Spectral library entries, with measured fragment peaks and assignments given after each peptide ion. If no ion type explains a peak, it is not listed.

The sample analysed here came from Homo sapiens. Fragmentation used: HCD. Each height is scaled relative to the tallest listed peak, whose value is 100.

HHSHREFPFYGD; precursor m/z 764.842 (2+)
1391.615 ; intensité 19 = y11,
1254.556 ; intensité 100 = y10,
1236.546 ; intensité 12 = y10-H2O,
1175.554 ; intensité 8 = b9,
1167.523 ; intensité 26 = y9,
1147.558 ; intensité 6 = a9,
1030.463 ; intensité 12 = y8,
931.428 ; intensité 23 = b7,
903.432 ; intensité 12 = a7,
755.833 ; intensité 13 = precursor-H2O^2,
696.310 ; intensité 27 = y11^2,
687.304 ; intensité 11 = y11-H2O^2,
669.809 ; intensité 11 = b10^2,
598.251 ; intensité 20 = y5,
588.279 ; intensité 28 = b9^2,
514.746 ; intensité 11 = b8^2,
466.218 ; intensité 16 = b7^2,
354.129 ; intensité 10 = y3,
275.126 ; intensité 69 = b2,
247.131 ; intensité 15 = a2,
245.129 ; intensité 10 = int. FP,
225.099 ; intensité 8 = int. HS,
221.093 ; intensité 9 = int. YG,
217.134 ; intensité 6 = int. FP-CO,
136.076 ; intensité 17 = imm. Y,
110.072 ; intensité 76 = imm. H
Assignment confidence: 0.99

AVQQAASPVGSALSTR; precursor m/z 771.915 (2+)
1244.670 ; intensité 17 = y13,
1116.607 ; intensité 43 = y12,
1098.601 ; intensité 4 = y12-H2O,
1045.564 ; intensité 72 = y11,
974.526 ; intensité 68 = y10,
887.494 ; intensité 100 = y9,
790.433 ; intensité 3 = y8,
691.368 ; intensité 23 = y7,
677.852 ; intensité 26 = y14-H2O^2,
569.308 ; intensité 4 = b6,
498.269 ; intensité 13 = b5,
480.256 ; intensité 3 = b5-H2O,
476.286 ; intensité 4 = y4,
427.232 ; intensité 5 = b4,
363.199 ; intensité 5 = y3,
328.165 ; intensité 5 = int. QQA,
299.172 ; intensité 13 = b3,
257.125 ; intensité 17 = int. QQ,
228.135 ; intensité 4 = int. VQ,
200.103 ; intensité 3 = int. QA,
175.119 ; intensité 4 = y1,
171.113 ; intensité 3 = b2,
143.118 ; intensité 11 = a2
Assignment confidence: 0.99

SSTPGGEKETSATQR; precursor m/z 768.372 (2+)
1260.627 ; intensité 48 = y12,
1163.579 ; intensité 28 = y11,
920.484 ; intensité 58 = y8,
792.388 ; intensité 86 = y7,
774.375 ; intensité 23 = y7-H2O,
663.344 ; intensité 100 = y6,
630.818 ; intensité 34 = y12^2,
562.296 ; intensité 29 = y5,
475.264 ; intensité 13 = y4,
469.242 ; intensité 9 = int. PGGEK,
404.231 ; intensité 10 = y3,
341.148 ; intensité 55 = int. PGGE,
313.152 ; intensité 11 = int. TPGG,
303.180 ; intensité 9 = y2,
258.110 ; intensité 13 = b3-H2O,
230.114 ; intensité 6 = int. TQ,
212.104 ; intensité 30 = int. PGG,
175.120 ; intensité 22 = y1,
155.082 ; intensité 12 = int. PG
Assignment confidence: 0.99

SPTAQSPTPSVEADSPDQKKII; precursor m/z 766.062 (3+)
1526.806 ; intensité 43 = y14,
1243.655 ; intensité 42 = y11,
1225.641 ; intensité 14 = y11-H2O,
1114.615 ; intensité 51 = y10,
1043.578 ; intensité 58 = y9,
1006.022 ; intensité 14 = y19^2,
961.990 ; intensité 30 = y18-NH3^2,
961.503 ; intensité 13 = y18-H2O^2,
936.444 ; intensité 35 = b10-H2O,
928.550 ; intensité 100 = y8,
906.474 ; intensité 47 = y17^2,
897.474 ; intensité 15 = y17-H2O^2,
862.959 ; intensité 44 = y16^2,
841.517 ; intensité 65 = y7,
770.369 ; intensité 33 = b8,
763.909 ; intensité 94 = y14^2,
752.361 ; intensité 22 = b8-H2O,
629.437 ; intensité 42 = y5,
612.410 ; intensité 17 = y5-NH3,
599.269 ; intensité 28 = int. PSVEAD,
572.268 ; intensité 27 = b6,
554.257 ; intensité 15 = b6-H2O,
501.378 ; intensité 17 = y4,
485.236 ; intensité 43 = b5,
469.241 ; intensité 19 = int. PDQK,
467.226 ; intensité 21 = b5-H2O,
464.778 ; intensité 31 = y8^2,
421.263 ; intensité 19 = y7^2,
413.204 ; intensité 30 = int. PSVE,
398.208 ; intensité 17 = int. PTAQ,
373.283 ; intensité 21 = y3,
357.178 ; intensité 28 = b4,
341.145 ; intensité 18 = int. PDQ,
339.167 ; intensité 41 = b4-H2O,
286.141 ; intensité 32 = b3,
284.163 ; intensité 12 = int. PSV,
268.130 ; intensité 56 = b3-H2O,
266.150 ; intensité 26 = int. PSV-H2O,
229.119 ; intensité 13 = int. VE,
216.099 ; intensité 11 = int. QS,
199.108 ; intensité 20 = int. PT,
198.088 ; intensité 12 = int. QS-H2O,
185.093 ; intensité 59 = b2,
181.098 ; intensité 21 = int. PT-H2O,
173.093 ; intensité 14 = int. TA,
171.113 ; intensité 20 = int. PT-CO,
167.082 ; intensité 24 = b2-H2O,
157.098 ; intensité 52 = a2,
145.098 ; intensité 12 = int. TA-CO
Assignment confidence: 0.98

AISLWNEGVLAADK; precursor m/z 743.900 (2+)
1302.689 ; intensité 50 = y12,
1102.563 ; intensité 100 = y10,
916.488 ; intensité 84 = y9,
802.439 ; intensité 31 = y8,
673.399 ; intensité 46 = y7,
517.302 ; intensité 39 = y5,
404.218 ; intensité 30 = y4,
367.237 ; intensité 29 = b4-H2O,
333.180 ; intensité 10 = y3,
272.162 ; intensité 41 = b3,
262.141 ; intensité 20 = y2,
254.152 ; intensité 46 = b3-H2O,
244.167 ; intensité 50 = a3,
244.095 ; intensité 20 = int. NE,
201.125 ; intensité 19 = int. IS,
185.130 ; intensité 55 = b2,
173.130 ; intensité 27 = int. IS-CO,
159.093 ; intensité 50 = imm. W,
157.135 ; intensité 71 = a2,
147.114 ; intensité 25 = y1,
129.103 ; intensité 26 = y1-H2O
Assignment confidence: 0.90

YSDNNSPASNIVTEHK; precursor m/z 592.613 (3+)
1095.579 ; intensité 19 = y10,
927.494 ; intensité 20 = y8,
910.472 ; intensité 4 = y8-NH3,
840.460 ; intensité 14 = y7,
806.887 ; intensité 6 = y15^2,
763.868 ; intensité 20 = y14^2 isotope,
763.367 ; intensité 12 = y14^2,
726.418 ; intensité 14 = y6,
681.245 ; intensité 4 = b6,
663.241 ; intensité 4 = b6-H2O,
613.333 ; intensité 75 = y5,
594.217 ; intensité 6 = b5,
577.194 ; intensité 11 = b5-NH3,
539.295 ; intensité 6 = y10-H2O^2,
514.265 ; intensité 36 = y4,
413.216 ; intensité 5 = y3,
284.173 ; intensité 20 = y2,
266.162 ; intensité 16 = y2-H2O,
256.130 ; intensité 4 = int. SPA,
251.104 ; intensité 26 = b2,
223.108 ; intensité 48 = a2,
147.113 ; intensité 14 = y1,
136.076 ; intensité 100 = imm. Y,
129.103 ; intensité 17 = y1-H2O,
110.072 ; intensité 5 = imm. H
Assignment confidence: 0.99